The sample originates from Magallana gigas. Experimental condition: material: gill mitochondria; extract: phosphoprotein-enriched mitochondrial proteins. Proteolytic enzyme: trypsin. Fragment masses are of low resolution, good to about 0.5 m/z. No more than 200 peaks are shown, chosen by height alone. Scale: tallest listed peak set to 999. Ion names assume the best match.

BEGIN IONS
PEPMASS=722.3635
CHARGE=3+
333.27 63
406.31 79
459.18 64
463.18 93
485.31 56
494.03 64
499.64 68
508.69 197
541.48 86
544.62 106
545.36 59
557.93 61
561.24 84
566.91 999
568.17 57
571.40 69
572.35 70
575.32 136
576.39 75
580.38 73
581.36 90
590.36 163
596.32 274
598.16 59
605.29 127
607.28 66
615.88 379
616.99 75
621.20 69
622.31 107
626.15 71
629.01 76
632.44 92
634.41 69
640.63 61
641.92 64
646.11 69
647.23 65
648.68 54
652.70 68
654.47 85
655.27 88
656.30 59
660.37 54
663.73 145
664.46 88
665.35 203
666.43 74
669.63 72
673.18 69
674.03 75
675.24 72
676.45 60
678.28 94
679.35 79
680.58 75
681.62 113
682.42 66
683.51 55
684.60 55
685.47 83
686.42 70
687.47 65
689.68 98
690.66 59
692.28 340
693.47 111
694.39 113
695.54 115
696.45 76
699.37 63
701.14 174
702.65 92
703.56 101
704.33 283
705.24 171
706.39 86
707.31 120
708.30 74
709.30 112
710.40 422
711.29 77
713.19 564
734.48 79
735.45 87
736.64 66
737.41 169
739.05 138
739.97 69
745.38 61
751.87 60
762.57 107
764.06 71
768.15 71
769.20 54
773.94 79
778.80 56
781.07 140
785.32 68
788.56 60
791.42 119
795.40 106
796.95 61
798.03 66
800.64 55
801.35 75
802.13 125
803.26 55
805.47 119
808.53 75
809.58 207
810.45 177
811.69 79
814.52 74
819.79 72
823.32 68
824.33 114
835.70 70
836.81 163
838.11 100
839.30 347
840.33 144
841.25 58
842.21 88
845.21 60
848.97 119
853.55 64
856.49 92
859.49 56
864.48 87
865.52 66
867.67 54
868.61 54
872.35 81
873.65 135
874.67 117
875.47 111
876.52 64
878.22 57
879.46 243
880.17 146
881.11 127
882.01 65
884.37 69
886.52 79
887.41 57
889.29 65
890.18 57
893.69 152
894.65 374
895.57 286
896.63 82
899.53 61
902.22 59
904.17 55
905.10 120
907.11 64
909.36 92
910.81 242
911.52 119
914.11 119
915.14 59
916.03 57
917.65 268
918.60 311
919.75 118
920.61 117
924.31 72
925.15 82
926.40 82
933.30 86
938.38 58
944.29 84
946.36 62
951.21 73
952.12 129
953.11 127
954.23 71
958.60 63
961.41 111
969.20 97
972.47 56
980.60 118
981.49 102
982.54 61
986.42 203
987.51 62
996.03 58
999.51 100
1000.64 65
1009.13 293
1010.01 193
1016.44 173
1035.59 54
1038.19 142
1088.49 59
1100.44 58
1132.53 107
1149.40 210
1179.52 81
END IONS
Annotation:
mz,ion
508.69,b9++
575.32,y9++
590.36,b10++
605.29,y5+
615.88,y10-H2O++
663.73,b11++
692.28,y6+
693.47,y6+ M+1
710.40,y12++
737.41,b12++
781.07,b13++
839.30,y7+
840.33,y7+ M+1
848.97,y14++
986.42,y8+
987.51,y8+ M+1
1016.44,b9+
1149.40,y9+
1179.52,b10+
Candidate sequences:
1. QQVLYNGNVYFFSPYPTK [99%]
Chemical formula: C104H145N23O28 | Calculated mass: 2164.0629 Da | Bond coverage: 7 of 17 | Order not fixed by the main ion series: Q1-L4, Y5-N6, G7-V9, P14-K18